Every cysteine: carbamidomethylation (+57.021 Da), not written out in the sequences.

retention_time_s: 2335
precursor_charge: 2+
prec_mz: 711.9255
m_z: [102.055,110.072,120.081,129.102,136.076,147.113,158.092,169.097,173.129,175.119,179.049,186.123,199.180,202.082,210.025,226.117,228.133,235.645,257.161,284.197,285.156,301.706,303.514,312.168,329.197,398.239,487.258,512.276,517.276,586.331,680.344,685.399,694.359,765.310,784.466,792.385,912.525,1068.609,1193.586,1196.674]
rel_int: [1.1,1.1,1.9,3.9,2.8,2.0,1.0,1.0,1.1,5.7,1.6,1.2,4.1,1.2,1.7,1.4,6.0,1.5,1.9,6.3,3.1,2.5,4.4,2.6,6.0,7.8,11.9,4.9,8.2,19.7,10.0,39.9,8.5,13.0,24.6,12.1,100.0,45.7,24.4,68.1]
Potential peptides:
#1 ILGAGVQVVVGTPGR (0.99)
Modified residues: none
Chemical formula: C63H111N19O18
Calculated mass: 1421.8354 Da
Precursor error: +0.7 ppm
Cleavages seen: 9 of 14
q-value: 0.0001
Protein: RNA helicase (CHLRE_06g298650v5, A0A2K3DQS2)
Location: 205-219
Interpreted peaks: 912.53: y9, 1196.67: y13, 1068.61: y11, 685.40: y7, 784.47: y8, 586.33: y6, 487.26: y5, 284.20: b3, 228.13: int VQ, 175.12: y1, 199.18: a2, 285.16: int GVQ, 312.17: y3-NH3, 158.09: y1-NH3

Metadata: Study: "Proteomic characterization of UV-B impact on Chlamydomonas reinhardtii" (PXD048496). Sample: Chlamydomonas reinhardtii. The sample: material: cells, membrane-enriched pellet; treatment: control (UV-B blocked); time: 16 h; medium: High Salt Medium. Peptides were produced with trypsin as the protease. Instrument of acquisition: Q Exactive HF.